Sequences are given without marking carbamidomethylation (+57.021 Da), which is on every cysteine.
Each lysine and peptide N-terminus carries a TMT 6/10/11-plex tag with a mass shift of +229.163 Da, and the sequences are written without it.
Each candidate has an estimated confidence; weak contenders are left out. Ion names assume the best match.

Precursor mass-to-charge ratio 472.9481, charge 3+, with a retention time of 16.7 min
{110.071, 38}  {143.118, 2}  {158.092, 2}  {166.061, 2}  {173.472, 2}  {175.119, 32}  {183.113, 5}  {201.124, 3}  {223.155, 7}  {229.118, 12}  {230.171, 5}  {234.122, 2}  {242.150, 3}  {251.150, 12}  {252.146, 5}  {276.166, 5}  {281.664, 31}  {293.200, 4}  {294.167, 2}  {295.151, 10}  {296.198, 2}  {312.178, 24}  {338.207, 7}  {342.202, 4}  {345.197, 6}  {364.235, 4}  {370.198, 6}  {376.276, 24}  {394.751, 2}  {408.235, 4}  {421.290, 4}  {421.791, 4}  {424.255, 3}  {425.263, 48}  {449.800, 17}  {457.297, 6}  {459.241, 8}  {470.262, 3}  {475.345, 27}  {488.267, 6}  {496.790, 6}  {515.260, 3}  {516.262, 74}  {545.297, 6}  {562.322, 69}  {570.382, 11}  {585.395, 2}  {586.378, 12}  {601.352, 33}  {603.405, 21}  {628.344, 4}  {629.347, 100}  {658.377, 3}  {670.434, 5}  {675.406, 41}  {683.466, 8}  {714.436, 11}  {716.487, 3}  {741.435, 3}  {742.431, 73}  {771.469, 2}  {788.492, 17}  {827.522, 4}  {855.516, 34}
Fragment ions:
y1 +R: 175.119
y2 +H: 312.178
y3 +I: 425.263
y4 +H: 562.322
y4²⁺: 281.664
y5 +L: 675.406
y5²⁺: 338.207
y6 +L: 788.492
y6²⁺: 394.751
b1 +D: 345.197
b2 +N: 459.241
b3 +G: 516.262
b4 +L: 629.347
b5 +L: 742.431
b6 +L: 855.516
b7²⁺ +H: 496.790
y1-NH3: 158.092
y2-H2O: 294.167
y2-NH3: 295.151
y3-NH3: 408.235
y4-NH3: 545.297
y5-NH3: 658.377
y6-NH3: 771.469
a3: 488.267
a4: 601.352
a5: 714.436
a6: 827.522
int LH-CO: 223.155
int LH: 251.150
int LLH: 364.235
Imm-H: 110.071
tag ion: 230.171
Putative peptide: DNGLLLHIHR [secure]
PTMs: only the fixed ones
Monoisotopic mass: 1415.8200 Da
Mass error: +1.7 ppm
Backbone bonds with an ion: 9 of 9
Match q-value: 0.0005
From protein: Ribulose bisphosphate carboxylase large chain (rbcL, P00877)
Location: 286-295
Organism: Chlamydomonas reinhardtii

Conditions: Biological source: Chlamydomonas reinhardtii. Conditions of this sample: material: extracellular vesicles from culture medium. Proteolysis: trypsin. Acquisition details: instrument Orbitrap Fusion, fragmentation HCD.